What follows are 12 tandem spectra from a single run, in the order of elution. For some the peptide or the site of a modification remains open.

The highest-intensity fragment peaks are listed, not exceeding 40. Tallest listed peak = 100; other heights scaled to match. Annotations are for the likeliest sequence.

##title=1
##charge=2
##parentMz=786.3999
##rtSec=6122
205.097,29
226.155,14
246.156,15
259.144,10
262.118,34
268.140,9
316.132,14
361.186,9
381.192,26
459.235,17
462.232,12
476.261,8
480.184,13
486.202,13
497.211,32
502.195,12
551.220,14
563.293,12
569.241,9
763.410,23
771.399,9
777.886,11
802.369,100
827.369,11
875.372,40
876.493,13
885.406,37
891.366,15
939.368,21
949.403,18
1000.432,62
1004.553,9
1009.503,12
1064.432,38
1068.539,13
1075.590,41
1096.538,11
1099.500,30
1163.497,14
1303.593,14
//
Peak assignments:
ion	m/z
y(4)+	476.261
y(5)+	563.293
y(7)+	763.410
y(8)+	876.493
y(9)+	1004.553
y(10)+	1075.590
b(2)+	268.140
b(4)+	497.211
b(9)+	1009.503
b(10)+	1096.538
y(4)-NH3+	459.235
b(4)-NH3+	480.184
b(5)-NH3+	551.220
a(10)+	1068.539
prec-NH3++	777.886
Rank 1: [Gln->pyro-Glu]-QRNDAQISLSPGFR, almost certain, 99%
Further peaks fit a co-eluting peptide: GFGFVDM[Oxidation]PNESEAR, charge 2, m/z 786.34; its peaks: b(2)+ 205.097, y(2)+ 246.156, b(3)+ 262.118, y(4)+ 462.232, y(7)+ 802.369, y(8)+ 949.403, y(9)+ 1064.432, y(10)+ 1163.497

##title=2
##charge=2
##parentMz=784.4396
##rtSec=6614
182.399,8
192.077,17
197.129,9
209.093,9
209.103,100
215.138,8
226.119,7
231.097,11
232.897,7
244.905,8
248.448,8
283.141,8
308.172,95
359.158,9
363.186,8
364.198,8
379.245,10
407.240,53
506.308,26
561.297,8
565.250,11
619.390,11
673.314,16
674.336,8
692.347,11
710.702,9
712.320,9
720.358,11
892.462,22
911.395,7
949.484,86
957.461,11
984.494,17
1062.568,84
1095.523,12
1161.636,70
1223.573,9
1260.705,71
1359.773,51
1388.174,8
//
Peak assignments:
ion	m/z
y(10)+	892.462
y(11)+	949.484
y(12)+	1062.568
y(13)+	1161.636
y(14)+	1260.705
y(15)+	1359.773
b(2)+	209.103
b(3)+	308.172
b(4)+	407.240
b(5)+	506.308
b(6)+	619.390
a(4)+	379.245
Rank 1: AHVVVIGGGFGGATVAR, highly likely, 90%

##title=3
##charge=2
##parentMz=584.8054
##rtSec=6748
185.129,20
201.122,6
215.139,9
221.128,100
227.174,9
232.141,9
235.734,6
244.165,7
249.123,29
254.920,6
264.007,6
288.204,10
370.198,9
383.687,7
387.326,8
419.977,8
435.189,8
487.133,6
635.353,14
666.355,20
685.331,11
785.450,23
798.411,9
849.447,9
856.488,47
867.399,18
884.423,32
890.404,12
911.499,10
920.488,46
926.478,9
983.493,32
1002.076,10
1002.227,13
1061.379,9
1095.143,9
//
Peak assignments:
ion	m/z
y(5)+	635.353
y(7)+	849.447
y(8)+	920.488
b(2)+	249.123
b(4)+	435.189
y(7)-CH4SO+	785.450
y(8)-CH4SO+	856.488
a(2)+	221.128
Rank 1: TFADVTM[Oxidation]IVR, highly likely, 90%

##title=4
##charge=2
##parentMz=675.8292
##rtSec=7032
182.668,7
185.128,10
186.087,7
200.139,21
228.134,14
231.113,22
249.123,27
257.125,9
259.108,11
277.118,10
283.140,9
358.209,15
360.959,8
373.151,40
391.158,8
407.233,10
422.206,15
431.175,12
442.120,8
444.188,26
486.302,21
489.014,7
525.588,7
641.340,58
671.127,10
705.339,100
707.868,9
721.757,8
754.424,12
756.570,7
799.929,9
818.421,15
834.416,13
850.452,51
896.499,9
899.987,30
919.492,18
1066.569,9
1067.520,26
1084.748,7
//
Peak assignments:
ion	m/z
y(3)+	422.206
y(5)+	705.339
y(6)+	818.421
b(2)+	277.118
b(3)+	391.158
y(3)-CH4SO+	358.209
y(5)-CH4SO+	641.340
y(6)-CH4SO+	754.424
y(8)-CH4SO+	896.499
b(2)-H2O+	259.108
b(3)-H2O+	373.151
b(4)-H2O+	444.188
a(2)+	249.123
internal NAA	257.125
internal PWM[Oxidation]	431.175
Rank 1: EFNAALPWM[Oxidation]QK, almost certain, 99%

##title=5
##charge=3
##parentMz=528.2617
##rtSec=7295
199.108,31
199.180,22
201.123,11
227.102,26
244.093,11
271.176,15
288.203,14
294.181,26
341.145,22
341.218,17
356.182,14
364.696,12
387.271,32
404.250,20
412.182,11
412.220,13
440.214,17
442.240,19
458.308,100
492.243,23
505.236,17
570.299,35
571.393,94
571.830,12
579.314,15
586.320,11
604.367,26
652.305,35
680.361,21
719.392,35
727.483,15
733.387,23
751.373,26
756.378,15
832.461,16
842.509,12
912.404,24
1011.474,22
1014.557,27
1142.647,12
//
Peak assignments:
ion	m/z
y(2)+	294.181
y(5)+	579.314
y(6)+	680.361
b(4)+	442.240
b(5)+	570.299
b(6)+	756.378
Rank 1: GRLDQWM[Oxidation]TGIDFK, highly likely, 90%

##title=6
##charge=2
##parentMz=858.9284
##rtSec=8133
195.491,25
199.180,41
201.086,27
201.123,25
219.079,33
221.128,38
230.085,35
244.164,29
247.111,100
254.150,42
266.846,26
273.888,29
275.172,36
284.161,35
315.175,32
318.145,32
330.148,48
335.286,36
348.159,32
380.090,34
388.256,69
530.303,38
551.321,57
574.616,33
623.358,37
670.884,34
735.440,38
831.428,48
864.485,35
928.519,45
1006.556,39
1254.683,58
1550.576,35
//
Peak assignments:
ion	m/z
y(3)+	275.172
y(4)+	388.256
y(5)+	551.321
y(7)+	735.440
y(8)+	864.485
y(10)+	1006.556
b(2)+	247.111
b(3)+	348.159
y(2)-NH3+	201.123
b(3)-CH4SO+	284.161
b(3)-H2O+	330.148
Rank 1: VM[Oxidation]TFSEAAELAYLGAK, almost certain, 99%

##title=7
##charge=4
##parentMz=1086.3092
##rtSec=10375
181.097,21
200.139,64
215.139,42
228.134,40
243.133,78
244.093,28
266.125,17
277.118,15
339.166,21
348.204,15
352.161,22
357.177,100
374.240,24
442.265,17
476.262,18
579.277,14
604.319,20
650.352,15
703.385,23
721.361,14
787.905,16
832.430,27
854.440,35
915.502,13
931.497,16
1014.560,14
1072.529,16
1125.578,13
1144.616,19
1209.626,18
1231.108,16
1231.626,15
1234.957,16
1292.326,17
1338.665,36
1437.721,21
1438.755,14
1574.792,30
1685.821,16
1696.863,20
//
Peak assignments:
ion	m/z
y(3)+	374.240
y(5)+	650.352
y(7)+	854.440
y(10)+	1209.626
y(11)+	1338.665
y(13)+	1574.792
y(13)++	787.905
b(2)+	243.133
b(3)+	357.177
b(33)+++	1231.626
y(14)-NH3+	1685.821
b(3)-H2O+	339.166
a(2)+	215.139
internal NI-CO	200.139
internal NI	228.134
internal EN	244.093
internal HQ	266.125
internal FE	277.118
internal PIH	348.204
internal PIHQ	476.262
internal PIHQQ	604.319
internal PIHQQV	703.385
Rank 1: LENIGNPTIPIHQQVEVNVSQETVQHVENLQGFFENLK, about even, 60%

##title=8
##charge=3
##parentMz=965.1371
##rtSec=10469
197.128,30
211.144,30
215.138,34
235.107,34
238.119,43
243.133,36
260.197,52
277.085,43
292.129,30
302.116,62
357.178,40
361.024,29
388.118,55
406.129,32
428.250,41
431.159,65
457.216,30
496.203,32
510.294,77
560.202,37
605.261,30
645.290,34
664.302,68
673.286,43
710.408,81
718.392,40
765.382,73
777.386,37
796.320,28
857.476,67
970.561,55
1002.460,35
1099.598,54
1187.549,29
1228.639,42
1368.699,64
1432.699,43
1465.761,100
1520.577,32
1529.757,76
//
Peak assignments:
ion	m/z
y(2)+	260.197
y(4)+	510.294
y(6)+	710.408
y(7)+	857.476
y(8)+	970.561
y(9)+	1099.598
y(10)+	1228.639
y(12)+	1432.699
y(13)+	1529.757
y(13)++	765.382
b(4)+	357.178
y(12)-CH4SO+	1368.699
y(13)-CH4SO+	1465.761
internal PGM[Oxidation]	302.116
internal EEM[Oxidation]-H2O	388.118
internal EEM[Oxidation]	406.129
internal PGM[Oxidation]E	431.159
internal PGM[Oxidation]EE	560.202
internal PGM[Oxidation]EEL	673.286
Rank 1: GIEGVYAEEM[Oxidation]GVLPGM[Oxidation]EELFSLSYIK, highly likely, 90%

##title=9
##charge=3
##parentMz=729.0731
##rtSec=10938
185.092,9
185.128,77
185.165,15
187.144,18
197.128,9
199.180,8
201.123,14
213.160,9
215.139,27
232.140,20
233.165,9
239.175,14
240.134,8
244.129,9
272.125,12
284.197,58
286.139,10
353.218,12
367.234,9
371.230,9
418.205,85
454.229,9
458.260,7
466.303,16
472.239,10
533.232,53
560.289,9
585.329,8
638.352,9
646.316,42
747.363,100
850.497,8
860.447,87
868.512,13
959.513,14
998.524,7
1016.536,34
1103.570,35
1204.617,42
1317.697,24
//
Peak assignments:
ion	m/z
y(2)+	232.140
y(4)+	418.205
y(5)+	533.232
y(6)+	646.316
y(7)+	747.363
y(8)+	860.447
y(9)+	959.513
y(10)+	1016.536
y(11)+	1103.570
y(12)+	1204.617
y(13)+	1317.697
b(2)+	185.128
b(3)+	284.197
b(9)+	868.512
y(10)-H2O+	998.524
b(5)-H2O+	466.303
b(9)-H2O+	850.497
internal LV-CO	185.165
internal LT-CO	187.144
internal LT-H2O	197.128
internal IS	201.123
internal LV	213.160
internal LT	215.139
internal SGV	244.129
internal DGV	272.125
internal LDG	286.139
internal GVLT	371.230
Rank 1: ALVISLDGVLTSGVITLDGEGR, almost certain, 98%

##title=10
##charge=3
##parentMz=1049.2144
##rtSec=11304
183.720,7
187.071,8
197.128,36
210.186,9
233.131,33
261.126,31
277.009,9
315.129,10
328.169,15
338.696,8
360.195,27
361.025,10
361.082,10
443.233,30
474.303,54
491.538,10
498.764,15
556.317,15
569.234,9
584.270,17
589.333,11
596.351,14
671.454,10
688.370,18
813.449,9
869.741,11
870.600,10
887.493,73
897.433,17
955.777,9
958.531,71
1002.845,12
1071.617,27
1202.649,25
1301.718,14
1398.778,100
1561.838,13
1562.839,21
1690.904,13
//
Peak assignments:
ion	m/z
y(4)+	474.303
y(5)+	589.333
y(8)+	887.493
y(9)+	958.531
y(10)+	1071.617
y(11)+	1202.649
y(12)+	1301.718
y(13)+	1398.778
y(14)+	1561.838
b(2)+	261.126
b(3)+	360.195
b(6)+	688.370
y(7)-NH3+	813.449
b(2)-CH4SO+	197.128
b(4)-H2O+	443.233
b(5)-H2O+	556.317
a(2)+	233.131
internal GE	187.071
internal GEQ	315.129
internal PVM	328.169
internal PATGEQ	584.270
y(14)+ isotope	1562.839
Rank 1: M[Oxidation]IVTINPATGEQLAEYPVMIAGQIDSVLR, highly likely, 90%

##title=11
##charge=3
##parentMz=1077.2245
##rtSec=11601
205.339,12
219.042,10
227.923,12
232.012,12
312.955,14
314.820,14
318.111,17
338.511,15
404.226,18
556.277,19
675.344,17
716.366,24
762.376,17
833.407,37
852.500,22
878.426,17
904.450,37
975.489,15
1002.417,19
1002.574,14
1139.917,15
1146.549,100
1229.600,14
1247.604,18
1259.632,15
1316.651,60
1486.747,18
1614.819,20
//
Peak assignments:
ion	m/z
y(4)+	404.226
y(7)+	675.344
y(8)+	762.376
y(9)+	833.407
y(10)+	904.450
y(11)+	975.489
y(13)+	1146.549
y(14)+	1259.632
y(15)+	1316.651
y(17)+	1486.747
y(19)+	1614.819
b(3)+	318.111
b(14)+	1247.604
b(14)-H2O+	1229.600
Rank 1: MEGLGYLGAGIGAGLAAIGAGLGIGNAAASAAEGTAR, highly likely, 90%

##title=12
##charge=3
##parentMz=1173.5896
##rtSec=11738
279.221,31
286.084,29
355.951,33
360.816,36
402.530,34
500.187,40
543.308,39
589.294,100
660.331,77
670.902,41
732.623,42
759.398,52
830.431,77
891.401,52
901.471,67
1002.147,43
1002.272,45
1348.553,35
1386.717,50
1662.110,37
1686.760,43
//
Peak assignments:
ion	m/z
y(5)+	589.294
y(6)+	660.331
y(7)+	759.398
y(8)+	830.431
y(9)+	901.471
b(14)+	1386.717
Rank 1: IGFIGSGWAQVAQAPAFSLMEDVELAAVASPTER, about even, 60%

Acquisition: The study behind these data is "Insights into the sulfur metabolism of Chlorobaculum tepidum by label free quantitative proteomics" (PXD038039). Species of origin: Chlorobaculum tepidum TLS. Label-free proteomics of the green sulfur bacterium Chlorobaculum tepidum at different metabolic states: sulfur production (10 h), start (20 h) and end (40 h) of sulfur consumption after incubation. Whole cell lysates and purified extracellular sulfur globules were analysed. Experimental condition: material: whole cell lysate; time: 40 hours post incubation. The proteins underwent trypsin digestion. Fragmentation technique: HCD.